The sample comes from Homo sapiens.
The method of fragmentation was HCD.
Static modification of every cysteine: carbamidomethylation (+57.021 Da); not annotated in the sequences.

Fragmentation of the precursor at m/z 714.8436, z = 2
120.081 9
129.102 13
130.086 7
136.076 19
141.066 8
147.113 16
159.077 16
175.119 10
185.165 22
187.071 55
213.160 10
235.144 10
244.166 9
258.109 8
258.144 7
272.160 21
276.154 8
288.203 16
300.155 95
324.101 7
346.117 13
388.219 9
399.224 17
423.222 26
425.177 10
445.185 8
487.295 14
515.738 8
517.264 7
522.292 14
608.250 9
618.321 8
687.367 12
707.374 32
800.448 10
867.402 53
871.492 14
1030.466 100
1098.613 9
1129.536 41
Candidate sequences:
- GEIVYCGQVFEK [confident]
Modifications: only the fixed ones; Elemental formula: C64H97N15O20S; Monoisotopic mass: 1427.6755 Da; Error: -2.0 ppm; Backbone bonds with an ion: 9 of 11; Organism: Homo sapiens; Stretches of unproven order: G1-E2, G7-Q8
Fragment assignments:
120.081 Imm-F
129.102 y1-H2O
130.086 y1-NH3
136.076 Imm-Y
147.113 y1
159.077 a2
185.165 int. IV-CO
187.071 b2
213.160 int. IV
258.144 y2-H2O
272.160 a3
276.154 y2
300.155 b3
324.101 int. YC
346.117 int. CGQ
399.224 b4
423.222 y3
445.185 int. CGQV
515.738 y8 2+
522.292 y4
707.374 y6
867.402 y7
1030.466 y8
1129.536 y9